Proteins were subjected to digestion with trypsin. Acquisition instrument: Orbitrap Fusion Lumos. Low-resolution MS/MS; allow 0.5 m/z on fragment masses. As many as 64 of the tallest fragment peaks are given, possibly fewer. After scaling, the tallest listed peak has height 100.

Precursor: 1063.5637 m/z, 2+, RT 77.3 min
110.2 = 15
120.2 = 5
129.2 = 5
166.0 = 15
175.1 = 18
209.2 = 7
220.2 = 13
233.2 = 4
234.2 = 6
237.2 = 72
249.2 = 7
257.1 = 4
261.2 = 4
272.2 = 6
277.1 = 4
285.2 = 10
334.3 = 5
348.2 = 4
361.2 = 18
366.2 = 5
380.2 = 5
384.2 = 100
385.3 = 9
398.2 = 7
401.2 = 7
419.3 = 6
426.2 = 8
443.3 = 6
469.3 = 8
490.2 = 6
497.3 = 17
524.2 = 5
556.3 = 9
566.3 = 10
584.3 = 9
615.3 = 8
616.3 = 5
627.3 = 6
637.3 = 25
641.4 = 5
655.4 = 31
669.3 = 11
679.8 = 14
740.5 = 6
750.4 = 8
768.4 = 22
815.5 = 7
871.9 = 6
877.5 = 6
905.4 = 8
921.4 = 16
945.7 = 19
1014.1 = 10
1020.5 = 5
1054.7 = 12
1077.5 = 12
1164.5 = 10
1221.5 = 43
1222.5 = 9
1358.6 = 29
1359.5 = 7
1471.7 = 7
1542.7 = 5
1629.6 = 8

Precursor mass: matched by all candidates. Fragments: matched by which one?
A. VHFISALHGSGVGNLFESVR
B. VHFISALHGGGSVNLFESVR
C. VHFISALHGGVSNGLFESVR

VHFISALHGSGVGNLFESVR, labeled A.

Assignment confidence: 0.99
Annotated peaks: 175.1 is y1 | 361.2 is y3 | 490.2 is y4 | 921.4 is y8 | 1020.5 is y9 | 1077.5 is y10 | 1164.5 is y11 | 1221.5 is y12 | 1358.6 is y13 | 1542.7 is y15 | 815.5 is y16(2+) | 871.9 is y17(2+) | 945.7 is y18(2+) | 1014.1 is y19(2+) | 237.2 is b2 | 384.2 is b3 | 497.3 is b4 | 584.3 is b5 | 655.4 is b6 | 768.4 is b7 | 905.4 is b8 | 257.1 is y2-NH3 | 366.2 is b3-H2O | 566.3 is b5-H2O | 209.2 is a2 | 469.3 is a4 | 556.3 is a5 | 627.3 is a6 | 740.5 is a7 | 877.5 is a8 | 637.3 is y5 or b6-H2O | 679.8 is y13(2+) or b14-H2O(2+) | 750.4 is y6 or b7-H2O | 1054.7 is prec-H2O(2+) | 110.2 is Imm-H | 120.2 is Imm-F | 385.3 is b3 isotope | 1222.5 is y12 isotope | 1359.5 is y13 isotope